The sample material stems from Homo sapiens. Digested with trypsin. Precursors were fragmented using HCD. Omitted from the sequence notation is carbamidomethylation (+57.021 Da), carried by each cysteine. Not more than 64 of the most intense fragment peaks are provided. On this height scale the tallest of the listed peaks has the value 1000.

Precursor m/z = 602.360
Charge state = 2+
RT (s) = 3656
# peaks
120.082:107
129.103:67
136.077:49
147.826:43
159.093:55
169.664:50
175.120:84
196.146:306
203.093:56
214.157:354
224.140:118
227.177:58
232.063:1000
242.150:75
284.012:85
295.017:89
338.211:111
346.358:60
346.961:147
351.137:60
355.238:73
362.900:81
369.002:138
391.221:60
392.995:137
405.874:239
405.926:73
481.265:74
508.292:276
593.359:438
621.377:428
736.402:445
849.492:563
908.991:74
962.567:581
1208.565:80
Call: QIILDLAVYR
Match confidence: 0.90
Modifications: none; Theoretical neutral mass: 1202.7023 Da; Matched intensity: 54%; Protein's organism: Homo sapiens; Precursor neutral mass: 1202.705 Da; Order not fixed by the main ion series: Q1-I2, A7-Y9
Assigned peaks: 175.120 y1 | 508.292 y4 | 621.377 y5 | 736.402 y6 | 849.492 y7 | 962.567 y8 | 242.150 b2 | 355.238 b3 | 224.140 b2-H2O | 338.211 b3-NH3 | 214.157 a2 | 593.359 precursor-H2O++ | 227.177 internal-II | 136.077 immonium Y